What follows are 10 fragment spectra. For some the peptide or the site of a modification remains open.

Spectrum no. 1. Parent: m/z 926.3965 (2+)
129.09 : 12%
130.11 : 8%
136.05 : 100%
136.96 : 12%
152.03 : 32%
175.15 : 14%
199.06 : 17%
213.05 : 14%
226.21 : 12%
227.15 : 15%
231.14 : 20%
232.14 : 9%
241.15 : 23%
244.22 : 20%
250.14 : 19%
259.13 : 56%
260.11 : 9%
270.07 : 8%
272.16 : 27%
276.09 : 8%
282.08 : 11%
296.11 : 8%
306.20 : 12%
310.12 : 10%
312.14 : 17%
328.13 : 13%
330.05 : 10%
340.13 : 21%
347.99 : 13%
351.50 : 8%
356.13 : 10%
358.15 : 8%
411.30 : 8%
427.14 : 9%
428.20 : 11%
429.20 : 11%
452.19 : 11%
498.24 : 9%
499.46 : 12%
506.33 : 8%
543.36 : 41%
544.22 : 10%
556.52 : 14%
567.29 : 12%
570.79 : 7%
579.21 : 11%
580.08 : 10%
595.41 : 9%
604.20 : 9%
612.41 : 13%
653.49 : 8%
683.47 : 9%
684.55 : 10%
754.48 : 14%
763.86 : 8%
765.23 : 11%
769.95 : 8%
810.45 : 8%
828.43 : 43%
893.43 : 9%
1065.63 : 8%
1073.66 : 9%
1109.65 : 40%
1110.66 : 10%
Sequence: EEVASEPEEAAS(ph)PTTPK (prob. 95%)
Calculated mass: 1850.7823 Da; Share of listed intensity explained: 38%; Protein: Nucleolar protein 56 (Nop56, Q9D6Z1); Protein positions: 532-548; Organism: Mus musculus; Measured neutral mass: 1850.778 Da
Interpreted peaks:
259.13,b2
543.36,y5
1109.65,y11-H3PO4
241.15,b2-H2O
340.13,b3-H2O
231.14,a2
244.22,y2
227.15,y2-NH3
754.48,y8-H3PO4
612.41,y6-H3PO4
328.13,y3-NH3
129.09,y1-H2O
226.21,y2-H2O
429.20,b4
428.20,y4-H2O
330.05,a3
544.22,y5 isotope
683.47,y7-H3PO4
498.24,b5-H2O
411.30,b4-H2O
358.15,b3

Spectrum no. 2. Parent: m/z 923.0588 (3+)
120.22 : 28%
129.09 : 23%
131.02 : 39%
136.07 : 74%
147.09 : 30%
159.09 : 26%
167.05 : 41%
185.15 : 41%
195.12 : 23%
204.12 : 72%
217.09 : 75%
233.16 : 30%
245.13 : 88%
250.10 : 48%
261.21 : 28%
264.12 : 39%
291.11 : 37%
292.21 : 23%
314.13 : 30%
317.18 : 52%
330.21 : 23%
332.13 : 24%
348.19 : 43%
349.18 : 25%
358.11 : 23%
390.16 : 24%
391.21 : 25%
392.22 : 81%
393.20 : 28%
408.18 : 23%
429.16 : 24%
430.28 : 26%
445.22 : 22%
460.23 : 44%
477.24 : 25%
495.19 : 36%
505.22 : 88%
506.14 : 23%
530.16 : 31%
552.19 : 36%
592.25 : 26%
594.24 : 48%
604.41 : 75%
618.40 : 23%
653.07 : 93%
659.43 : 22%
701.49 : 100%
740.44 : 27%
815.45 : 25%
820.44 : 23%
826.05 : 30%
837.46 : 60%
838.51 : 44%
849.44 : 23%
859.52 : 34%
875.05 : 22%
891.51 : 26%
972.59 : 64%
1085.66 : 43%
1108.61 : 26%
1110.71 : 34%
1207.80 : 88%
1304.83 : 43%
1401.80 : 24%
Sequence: unassigned
Measured neutral mass: 2766.155 Da

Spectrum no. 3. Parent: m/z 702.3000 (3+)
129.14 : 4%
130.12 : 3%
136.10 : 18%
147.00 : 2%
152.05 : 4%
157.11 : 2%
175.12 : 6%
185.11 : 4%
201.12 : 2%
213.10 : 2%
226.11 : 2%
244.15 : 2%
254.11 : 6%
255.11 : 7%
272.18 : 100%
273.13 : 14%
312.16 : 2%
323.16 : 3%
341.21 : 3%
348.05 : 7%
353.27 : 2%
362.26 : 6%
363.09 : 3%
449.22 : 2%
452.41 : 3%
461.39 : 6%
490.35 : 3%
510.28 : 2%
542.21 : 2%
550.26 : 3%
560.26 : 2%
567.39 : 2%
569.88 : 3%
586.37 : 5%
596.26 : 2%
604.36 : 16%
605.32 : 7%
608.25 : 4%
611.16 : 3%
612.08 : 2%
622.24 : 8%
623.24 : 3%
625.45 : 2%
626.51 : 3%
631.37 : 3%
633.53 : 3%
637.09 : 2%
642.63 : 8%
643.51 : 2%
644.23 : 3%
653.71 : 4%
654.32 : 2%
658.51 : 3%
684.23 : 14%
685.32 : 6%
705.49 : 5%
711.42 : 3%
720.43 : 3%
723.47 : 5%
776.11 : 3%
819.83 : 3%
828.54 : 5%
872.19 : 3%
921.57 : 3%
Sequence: SPS(ph)SESS(ph)PQHPTPPTRPR (prob. 40%) or SPS(ph)SES(ph)SPQHPTPPTRPR (prob. 20%) or S(ph)PSSESS(ph)PQHPTPPTRPR (prob. 10%) or SPS(ph)SESSPQHPT(ph)PPTRPR (prob. 10%)
The doubt is over which residue is modified.
Protein: Dual specificity mitogen-activated protein kinase kinase 7 (Map2k7, Q8CE90); Protein positions: 71-88; Organism: Mus musculus; Measured neutral mass: 2103.878 Da
Interpreted peaks, assuming the first:
272.18,y2
255.11,y2-NH3
175.12,y1
723.47,y6
185.11,b2
921.57,y8
720.43,y13-H3PO4^2
341.21,b4-H3PO4

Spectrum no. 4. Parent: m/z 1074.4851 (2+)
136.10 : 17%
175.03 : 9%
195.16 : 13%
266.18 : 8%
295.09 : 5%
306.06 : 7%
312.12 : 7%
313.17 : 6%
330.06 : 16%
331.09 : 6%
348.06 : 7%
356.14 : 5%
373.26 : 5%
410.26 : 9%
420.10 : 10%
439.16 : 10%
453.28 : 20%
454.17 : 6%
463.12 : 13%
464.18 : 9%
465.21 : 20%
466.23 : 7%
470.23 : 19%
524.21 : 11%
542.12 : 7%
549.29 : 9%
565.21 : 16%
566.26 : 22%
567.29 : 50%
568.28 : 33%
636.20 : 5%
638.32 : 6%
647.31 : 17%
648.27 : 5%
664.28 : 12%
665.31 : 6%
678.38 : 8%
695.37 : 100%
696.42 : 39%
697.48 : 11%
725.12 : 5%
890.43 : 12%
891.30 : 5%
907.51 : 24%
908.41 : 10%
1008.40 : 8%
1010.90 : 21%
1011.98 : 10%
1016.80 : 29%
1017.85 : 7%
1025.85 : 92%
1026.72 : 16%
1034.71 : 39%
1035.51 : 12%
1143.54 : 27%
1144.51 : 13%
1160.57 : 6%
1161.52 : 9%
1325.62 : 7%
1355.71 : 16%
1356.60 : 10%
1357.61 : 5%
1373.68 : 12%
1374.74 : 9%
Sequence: GHAGGQRPEPSS(ph)PDGPAPPTR (prob. 90%) or GHAGGQRPEPS(ph)SPDGPAPPTR (prob. 10%)
The doubt is over which residue is modified.
Calculated mass: 2146.9545 Da; Share of listed intensity explained: 51%; Protein: GTP-binding protein REM 2 (Rem2, Q8VEL9); Protein positions: 285-305; Organism: Mus musculus; Measured neutral mass: 2146.956 Da
Interpreted peaks, assuming the first:
695.37,y7
1025.85,p-H3PO4^2
696.42,y7 isotope
1143.54,b12-H3PO4
907.51,y9
453.28,y4-NH3
470.23,y4
647.31,b7-NH3
1355.71,b14-H3PO4
195.16,b2
890.43,b9
664.28,b7
524.21,y5-NH3
1356.60,b14-H3PO4 isotope
908.41,y9 isotope
175.03,y1
1161.52,y11
266.18,b3
1160.57,y12-H3PO4
638.32,y6
665.31,b7 isotope
454.17,y4-NH3 isotope
356.14,y3-NH3
891.30,b9 isotope
373.26,y3
295.09,a4
648.27,b7-NH3 isotope
636.20,a7

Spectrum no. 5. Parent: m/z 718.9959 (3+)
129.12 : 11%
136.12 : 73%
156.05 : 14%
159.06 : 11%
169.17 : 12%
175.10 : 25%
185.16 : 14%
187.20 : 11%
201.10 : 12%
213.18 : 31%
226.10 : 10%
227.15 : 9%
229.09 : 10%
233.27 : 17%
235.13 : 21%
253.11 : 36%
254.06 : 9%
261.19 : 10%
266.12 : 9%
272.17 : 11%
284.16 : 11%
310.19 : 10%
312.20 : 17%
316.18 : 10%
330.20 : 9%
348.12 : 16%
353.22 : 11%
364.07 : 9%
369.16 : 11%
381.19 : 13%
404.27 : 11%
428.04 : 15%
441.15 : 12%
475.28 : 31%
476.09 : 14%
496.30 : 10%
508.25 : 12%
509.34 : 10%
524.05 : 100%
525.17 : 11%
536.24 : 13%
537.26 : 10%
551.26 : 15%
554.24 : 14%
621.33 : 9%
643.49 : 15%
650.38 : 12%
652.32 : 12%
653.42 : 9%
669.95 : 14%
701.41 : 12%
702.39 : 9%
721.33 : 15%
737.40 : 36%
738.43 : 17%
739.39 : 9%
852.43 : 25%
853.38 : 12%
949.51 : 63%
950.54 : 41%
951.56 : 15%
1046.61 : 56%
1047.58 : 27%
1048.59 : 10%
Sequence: NSSS(ph)PVSLDAAPPDSVNVYR (prob. 85%) or NS(ph)SSPVSLDAAPPDSVNVYR (prob. 5%)
The doubt is over which residue is modified.
Calculated mass: 2153.9630 Da; Share of listed intensity explained: 49%; Protein: Ubiquitin carboxyl-terminal hydrolase 54 (Usp54, Q8BL06); Protein positions: 610-629; Organism: Mus musculus; Measured neutral mass: 2153.966 Da
Interpreted peaks, assuming the first:
524.05,y9^2
136.12,immonium Y
949.51,y8
1046.61,y9
950.54,y8 isotope
737.40,y6
475.28,y8^2
1047.58,y9 isotope
852.43,y7
175.10,y1
738.43,y6 isotope
551.26,y4
643.49,b13-H2O^2 or y12-H2O^2
554.24,b6-H3PO4
853.38,y7 isotope
650.38,y5
261.19,a3

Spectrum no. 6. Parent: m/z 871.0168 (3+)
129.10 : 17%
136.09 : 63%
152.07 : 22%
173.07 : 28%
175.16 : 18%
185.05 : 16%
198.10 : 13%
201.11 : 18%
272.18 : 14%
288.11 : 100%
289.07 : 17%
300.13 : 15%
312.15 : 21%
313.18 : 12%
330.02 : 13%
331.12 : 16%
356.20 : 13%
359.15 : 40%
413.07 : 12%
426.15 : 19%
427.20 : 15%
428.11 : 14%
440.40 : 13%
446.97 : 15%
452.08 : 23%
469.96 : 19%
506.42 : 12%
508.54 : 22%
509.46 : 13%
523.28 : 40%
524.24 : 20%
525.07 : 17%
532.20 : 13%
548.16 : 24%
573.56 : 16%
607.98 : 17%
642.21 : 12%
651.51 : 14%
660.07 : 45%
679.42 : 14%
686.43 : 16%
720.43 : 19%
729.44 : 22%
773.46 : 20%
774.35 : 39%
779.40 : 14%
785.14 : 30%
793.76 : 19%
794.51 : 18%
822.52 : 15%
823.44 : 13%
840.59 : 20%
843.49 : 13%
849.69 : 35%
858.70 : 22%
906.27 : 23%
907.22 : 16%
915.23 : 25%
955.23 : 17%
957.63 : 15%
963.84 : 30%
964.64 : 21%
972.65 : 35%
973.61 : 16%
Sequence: DGDALDLEES(ph)SSS(ph)EHAERPPGPR (prob. 30%) or DGDALDLEESS(ph)SS(ph)EHAERPPGPR (prob. 25%) or DGDALDLEES(ph)S(ph)SSEHAERPPGPR (prob. 15%) or DGDALDLEESS(ph)S(ph)SEHAERPPGPR (prob. 15%)
The doubt is over which residue is modified.
Measured neutral mass: 2610.029 Da
Interpreted peaks, assuming the first:
288.11,b3
523.28,y5
359.15,b4
963.84,y17-H3PO4^2
173.07,b2
312.15,y3-NH3
426.15,y4
175.16,y1
607.98,y11-H3PO4^2
331.12,a4
679.42,y6
651.51,y12-H3PO4^2
272.18,y2
440.40,y8^2

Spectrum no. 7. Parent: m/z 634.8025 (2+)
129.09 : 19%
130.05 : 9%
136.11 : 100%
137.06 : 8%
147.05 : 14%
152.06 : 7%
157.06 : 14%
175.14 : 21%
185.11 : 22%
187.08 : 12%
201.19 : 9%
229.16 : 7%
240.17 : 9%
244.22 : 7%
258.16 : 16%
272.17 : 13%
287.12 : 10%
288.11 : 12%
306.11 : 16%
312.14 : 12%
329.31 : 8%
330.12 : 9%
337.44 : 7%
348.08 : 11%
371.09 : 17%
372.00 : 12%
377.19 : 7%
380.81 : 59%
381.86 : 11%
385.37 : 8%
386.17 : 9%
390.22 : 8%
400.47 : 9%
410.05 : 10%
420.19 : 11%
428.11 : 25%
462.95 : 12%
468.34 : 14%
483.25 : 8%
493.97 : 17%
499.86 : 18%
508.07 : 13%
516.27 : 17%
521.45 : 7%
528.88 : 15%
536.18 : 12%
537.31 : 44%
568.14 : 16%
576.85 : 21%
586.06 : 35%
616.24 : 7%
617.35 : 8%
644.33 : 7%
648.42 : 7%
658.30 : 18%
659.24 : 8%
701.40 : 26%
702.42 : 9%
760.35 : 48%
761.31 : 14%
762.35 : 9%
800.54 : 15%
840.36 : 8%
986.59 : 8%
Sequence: LAADVGKGS(ph)SQR (prob. 85%) or LAADVGKGSS(ph)QR (prob. 15%)
The doubt is over which residue is modified.
Calculated mass: 1267.5922 Da; Share of listed intensity explained: 20%; Protein: ADP/ATP translocase 1 (Slc25a4, P48962); Protein positions: 141-152; Organism: Mus musculus; Measured neutral mass: 1267.590 Da
Interpreted peaks, assuming the first:
586.06,p-H3PO4^2
701.40,y7-H3PO4
185.11,b2
175.14,y1
371.09,b4
516.27,y5-H3PO4
800.54,y8-H3PO4
157.06,a2 or y1-H2O
702.42,y7-H3PO4 isotope
986.59,y10-H3PO4
390.22,y3
644.33,y6-H3PO4

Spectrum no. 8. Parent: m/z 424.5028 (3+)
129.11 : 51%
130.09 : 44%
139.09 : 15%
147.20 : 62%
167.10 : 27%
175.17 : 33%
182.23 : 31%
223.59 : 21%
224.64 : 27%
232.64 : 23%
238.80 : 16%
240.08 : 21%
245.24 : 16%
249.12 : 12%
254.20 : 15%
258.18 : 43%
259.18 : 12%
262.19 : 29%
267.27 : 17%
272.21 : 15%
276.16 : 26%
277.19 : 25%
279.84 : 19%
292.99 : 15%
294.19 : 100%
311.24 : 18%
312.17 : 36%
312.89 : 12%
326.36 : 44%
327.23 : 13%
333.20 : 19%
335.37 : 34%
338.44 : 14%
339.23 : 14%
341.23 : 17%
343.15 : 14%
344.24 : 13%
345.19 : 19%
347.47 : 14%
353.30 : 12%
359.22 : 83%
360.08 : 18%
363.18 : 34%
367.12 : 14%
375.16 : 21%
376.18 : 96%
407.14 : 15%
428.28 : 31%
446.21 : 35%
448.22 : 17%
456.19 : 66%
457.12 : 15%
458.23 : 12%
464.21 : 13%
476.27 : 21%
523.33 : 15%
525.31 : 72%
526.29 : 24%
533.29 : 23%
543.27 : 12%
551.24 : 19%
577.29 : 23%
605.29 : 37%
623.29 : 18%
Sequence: RHS(ph)TSPS(ph)PSR (prob. 45%) or RHSTS(ph)PS(ph)PSR (prob. 25%) or RHS(ph)TS(ph)PSPSR (prob. 15%) or RHST(ph)SPS(ph)PSR (prob. 5%)
The doubt is over which residue is modified.
Protein: U2 snRNP-associated SURP motif-containing protein (U2surp, Q6NV83); Protein positions: 928-937; Organism: Mus musculus; Measured neutral mass: 1270.487 Da
Interpreted peaks, assuming the first:
294.19,b2
359.22,y3
129.11,a1
312.17,y5^2
363.18,b3-H3PO4
175.17,y1
428.28,y4-H3PO4
182.23,b3-H3PO4^2
262.19,y2
276.16,b2-H2O or b5-H3PO4^2
526.29,y4
232.64,b4-H3PO4^2
360.08,y3 isotope
623.29,y5
341.23,y3-H2O

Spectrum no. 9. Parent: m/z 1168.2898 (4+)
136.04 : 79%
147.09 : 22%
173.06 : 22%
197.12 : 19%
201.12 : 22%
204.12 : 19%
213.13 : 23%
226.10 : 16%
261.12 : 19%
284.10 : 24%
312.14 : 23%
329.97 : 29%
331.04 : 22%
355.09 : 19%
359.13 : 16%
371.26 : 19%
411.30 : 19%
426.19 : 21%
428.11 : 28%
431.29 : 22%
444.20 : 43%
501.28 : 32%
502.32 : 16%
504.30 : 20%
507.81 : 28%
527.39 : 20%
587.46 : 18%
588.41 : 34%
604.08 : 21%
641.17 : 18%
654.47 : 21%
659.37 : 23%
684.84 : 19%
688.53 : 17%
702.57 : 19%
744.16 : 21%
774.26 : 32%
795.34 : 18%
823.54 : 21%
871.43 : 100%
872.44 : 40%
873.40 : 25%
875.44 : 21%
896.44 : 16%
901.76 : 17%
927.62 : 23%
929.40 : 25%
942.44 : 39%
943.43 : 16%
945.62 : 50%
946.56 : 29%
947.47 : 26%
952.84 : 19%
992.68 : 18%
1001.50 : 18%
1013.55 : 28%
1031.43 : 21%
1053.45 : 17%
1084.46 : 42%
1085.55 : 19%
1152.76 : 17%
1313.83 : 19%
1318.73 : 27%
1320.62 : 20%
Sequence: not identified
Measured neutral mass: 4669.130 Da

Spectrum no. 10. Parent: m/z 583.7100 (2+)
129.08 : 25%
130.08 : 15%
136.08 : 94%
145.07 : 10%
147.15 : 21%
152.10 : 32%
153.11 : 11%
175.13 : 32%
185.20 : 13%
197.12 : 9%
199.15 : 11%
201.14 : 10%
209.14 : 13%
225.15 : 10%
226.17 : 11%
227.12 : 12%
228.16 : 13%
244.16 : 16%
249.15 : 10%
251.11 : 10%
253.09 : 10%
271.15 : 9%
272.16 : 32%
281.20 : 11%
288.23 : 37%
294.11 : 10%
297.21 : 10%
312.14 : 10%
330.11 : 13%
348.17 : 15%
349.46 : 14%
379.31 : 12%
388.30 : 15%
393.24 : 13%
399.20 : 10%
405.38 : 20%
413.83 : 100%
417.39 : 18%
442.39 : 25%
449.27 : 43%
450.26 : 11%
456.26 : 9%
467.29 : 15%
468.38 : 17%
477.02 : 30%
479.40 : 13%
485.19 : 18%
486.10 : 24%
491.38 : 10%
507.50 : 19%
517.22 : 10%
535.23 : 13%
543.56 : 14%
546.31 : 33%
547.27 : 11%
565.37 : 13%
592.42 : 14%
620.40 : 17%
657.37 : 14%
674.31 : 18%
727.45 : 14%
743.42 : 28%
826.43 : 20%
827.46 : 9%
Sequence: none found
Measured neutral mass: 1165.405 Da

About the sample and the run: Organism: Mus musculus. The spectra were recorded on Orbitrap Fusion Lumos. Fragment m/z values are accurate only to about 0.5.